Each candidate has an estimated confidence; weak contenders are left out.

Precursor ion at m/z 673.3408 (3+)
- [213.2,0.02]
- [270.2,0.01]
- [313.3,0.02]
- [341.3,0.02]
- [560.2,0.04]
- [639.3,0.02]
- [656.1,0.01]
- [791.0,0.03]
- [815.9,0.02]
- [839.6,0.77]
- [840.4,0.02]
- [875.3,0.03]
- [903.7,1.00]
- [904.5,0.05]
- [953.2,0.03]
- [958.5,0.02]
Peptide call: LVGAPPGYVGHDDGGQLTEK[+8.0142] - 90%
Modifications: a heavy SILAC label on K20; Calculated mass: 2016.9996 Da; Explained intensity: 92%; Backbone bonds with an ion: 5 of 19; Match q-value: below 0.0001; Stretches of unproven order: P6-K20
Explained peaks: 213.2 = b2, 270.2 = b3, 341.3 = b4, 560.2 = y16³⁺, 791.0 = y15²⁺, 839.6 = y16²⁺, 875.3 = y17²⁺, 903.7 = y18²⁺, 953.2 = y19²⁺

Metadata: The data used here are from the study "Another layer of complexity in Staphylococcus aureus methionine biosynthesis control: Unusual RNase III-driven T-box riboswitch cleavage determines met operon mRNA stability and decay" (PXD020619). The biological material was derived from Staphylococcus aureus subsp. aureus str. Newman. The enzyme used for digestion was trypsin. These are CID spectra. Fragments were measured at unit resolution, so match them within 0.5 m/z.